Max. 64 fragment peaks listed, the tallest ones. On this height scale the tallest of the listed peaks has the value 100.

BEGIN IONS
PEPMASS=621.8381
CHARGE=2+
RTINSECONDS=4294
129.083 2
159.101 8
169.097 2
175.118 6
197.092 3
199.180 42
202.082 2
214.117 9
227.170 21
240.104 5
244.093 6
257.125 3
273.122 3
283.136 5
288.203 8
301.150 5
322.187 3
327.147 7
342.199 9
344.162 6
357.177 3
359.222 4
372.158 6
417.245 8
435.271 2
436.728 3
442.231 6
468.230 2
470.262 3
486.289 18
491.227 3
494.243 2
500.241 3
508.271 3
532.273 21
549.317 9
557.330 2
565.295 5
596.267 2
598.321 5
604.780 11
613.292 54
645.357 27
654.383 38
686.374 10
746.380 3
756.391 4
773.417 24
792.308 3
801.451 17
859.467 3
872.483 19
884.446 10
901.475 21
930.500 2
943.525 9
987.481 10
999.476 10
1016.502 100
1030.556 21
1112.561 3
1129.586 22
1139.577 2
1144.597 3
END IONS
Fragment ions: 175.118: y1+ +R | 288.203: y2+ +L | 417.245: y3+ +E | 532.273: y4+ +D | 645.357: y5+ +I | 773.417: y6+ +Q | 901.475: y7+ +Q | 1016.502: y8+ +D | 1129.586: y9+ +L | 565.295: y9++ | 342.199: b3+ +ILD | 470.262: b4+ +Q | 598.321: b5+ +Q | 756.391: y6-NH3+ | 884.446: y7-NH3+ | 442.231: y7-H2O++ | 999.476: y8-NH3+ | 500.241: y8-NH3++ | 1112.561: y9-NH3+ | 199.180: a2+ | 244.093: int(DQ) | 257.125: int(QQ) | 357.177: int(LDQ)
Peptide: ILDQQIDELR
Estimated confidence: 99%
Modified residues: none
Formula: C53H91N15O19
Precursor mass error: +0.1 ppm
Cleavages seen: 9 of 9
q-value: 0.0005
Measured neutral mass: 1241.662 Da
Order not shown by the fragments: none

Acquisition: The proteins underwent trypsin digestion. The measurements were made on LTQ Orbitrap Elite.